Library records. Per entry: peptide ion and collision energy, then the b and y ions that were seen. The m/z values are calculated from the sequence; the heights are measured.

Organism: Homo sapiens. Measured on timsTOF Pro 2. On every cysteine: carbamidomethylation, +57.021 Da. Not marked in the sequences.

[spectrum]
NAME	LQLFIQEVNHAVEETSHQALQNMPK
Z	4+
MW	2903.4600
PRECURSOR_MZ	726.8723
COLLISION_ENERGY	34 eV
| MZ | I(rel) | assignment |
| ---: | ---: | ---: |
| 242.150 | 812 | b2 |
| 244.166 | 467 | y2 |
| 355.234 | 999 | b3 |
| 375.206 | 510 | y3 |
| 502.302 | 489 | b4 |
| 533.777 | 891 | y9 2+ |
| 730.392 | 639 | y6 |
| 841.912 | 582 | y15 2+ |
| 929.487 | 554 | y8 |
| 967.463 | 374 | y17 2+ |
| 1066.546 | 589 | y9 |
| 1202.090 | 474 | y21 2+ |

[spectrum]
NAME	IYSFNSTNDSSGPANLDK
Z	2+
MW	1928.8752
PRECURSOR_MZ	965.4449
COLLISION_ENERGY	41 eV
| MZ | I(rel) | assignment |
| ---: | ---: | ---: |
| 277.155 | 757 | b2 |
| 364.187 | 810 | b3 |
| 511.255 | 810 | b4 |
| 625.298 | 589 | b5 |
| 657.357 | 936 | y6 |
| 712.330 | 999 | b6 |
| 714.378 | 95 | y7 |
| 801.410 | 957 | y8 |
| 813.378 | 568 | b7 |
| 888.442 | 515 | y9 |
| 1003.469 | 683 | y10 |
| 1042.448 | 579 | b9 |
| 1117.512 | 494 | y11 |
| 1216.512 | 589 | b11 |
| 1218.560 | 463 | y12 |
| 1305.592 | 694 | y13 |
| 1419.635 | 568 | y14 |
| 1566.703 | 526 | y15 |

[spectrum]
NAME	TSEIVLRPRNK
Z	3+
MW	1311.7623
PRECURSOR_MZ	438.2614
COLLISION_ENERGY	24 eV
| MZ | I(rel) | assignment |
| ---: | ---: | ---: |
| 392.251 | 353 | y6 2+ |
| 441.785 | 719 | y7 2+ |
| 498.327 | 436 | y8 2+ |
| 514.310 | 127 | y4 |
| 530.282 | 40 | b5 |
| 562.849 | 999 | y9 2+ |
| 606.365 | 316 | y10 2+ |
| 643.366 | 250 | b6 |
| 882.563 | 413 | y7 |

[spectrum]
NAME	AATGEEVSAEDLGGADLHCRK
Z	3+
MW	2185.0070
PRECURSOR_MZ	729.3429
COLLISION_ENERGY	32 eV
| MZ | I(rel) | assignment |
| ---: | ---: | ---: |
| 244.129 | 377 | b3 |
| 430.193 | 281 | b5 |
| 559.236 | 374 | b6 |
| 621.306 | 548 | y11 2+ |
| 658.304 | 300 | b7 |
| 685.828 | 296 | y12 2+ |
| 713.388 | 155 | y5 |
| 721.346 | 381 | y13 2+ |
| 745.336 | 396 | b8 |
| 764.862 | 999 | y14 2+ |
| 814.396 | 488 | y15 2+ |
| 878.918 | 433 | y16 2+ |
| 943.439 | 688 | y17 2+ |
| 945.416 | 355 | b10 |
| 956.473 | 266 | y8 |
| 971.950 | 248 | y18 2+ |
| 1013.495 | 152 | y9 |
| 1022.474 | 492 | y19 2+ |
| 1060.443 | 48 | b11 |
| 1126.579 | 152 | y10 |
| 1173.527 | 218 | b12 |
| 1241.606 | 244 | y11 |

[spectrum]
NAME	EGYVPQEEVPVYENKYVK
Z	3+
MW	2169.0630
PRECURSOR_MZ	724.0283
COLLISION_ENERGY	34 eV
| MZ | I(rel) | assignment |
| ---: | ---: | ---: |
| 246.181 | 514 | y2 |
| 350.135 | 255 | b3 |
| 409.245 | 307 | y3 |
| 449.203 | 389 | b4 |
| 537.340 | 244 | y4 |
| 570.308 | 474 | y9 2+ |
| 619.843 | 141 | y10 2+ |
| 651.382 | 192 | y5 |
| 674.314 | 433 | b6 |
| 748.885 | 311 | y12 2+ |
| 780.425 | 107 | y6 |
| 861.441 | 999 | y14 2+ |
| 910.975 | 366 | y15 2+ |
| 932.400 | 285 | b8 |
| 943.488 | 196 | y7 |
| 1139.609 | 596 | y9 |
| 1238.678 | 70 | y10 |
| 1367.721 | 189 | y11 |
| 1496.763 | 259 | y12 |

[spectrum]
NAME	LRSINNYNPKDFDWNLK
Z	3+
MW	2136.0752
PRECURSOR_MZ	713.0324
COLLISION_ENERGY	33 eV
| MZ | I(rel) | assignment |
| ---: | ---: | ---: |
| 374.240 | 623 | y3 |
| 560.319 | 717 | y4 |
| 581.798 | 675 | y9 2+ |
| 584.351 | 692 | b5 |
| 675.346 | 598 | y5 |
| 698.394 | 521 | b6 |
| 789.389 | 640 | b13 2+ |
| 861.458 | 785 | b7 |
| 882.429 | 470 | b14 2+ |
| 890.936 | 529 | y14 2+ |
| 934.452 | 854 | y15 2+ |
| 937.441 | 658 | y7 |
| 939.450 | 999 | b15 2+ |
| 975.501 | 751 | b8 |
| 995.992 | 811 | b16 2+ |
| 1162.589 | 504 | y9 |

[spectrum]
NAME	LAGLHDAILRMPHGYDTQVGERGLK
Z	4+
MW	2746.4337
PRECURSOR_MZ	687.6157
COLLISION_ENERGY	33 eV
| MZ | I(rel) | assignment |
| ---: | ---: | ---: |
| 355.234 | 918 | b4 |
| 379.730 | 925 | y7 2+ |
| 443.759 | 999 | y8 2+ |
| 492.293 | 580 | b5 |
| 494.283 | 797 | y9 2+ |
| 530.817 | 520 | b10 2+ |
| 596.337 | 641 | b11 2+ |
| 607.320 | 466 | b6 |
| 633.328 | 797 | y11 2+ |
| 659.383 | 250 | y6 |
| 661.839 | 655 | y12 2+ |
| 678.357 | 810 | b7 |
| 758.452 | 945 | y7 |
| 880.949 | 648 | b16 2+ |
| 886.510 | 635 | y8 |
| 922.465 | 290 | y16 2+ |
| 931.473 | 364 | b17 2+ |
| 987.558 | 439 | y9 |
| 995.502 | 466 | b18 2+ |
| 1035.549 | 655 | y18 2+ |
| 1071.068 | 216 | y19 2+ |
| 1073.547 | 580 | b20 2+ |
| 1102.585 | 290 | y10 |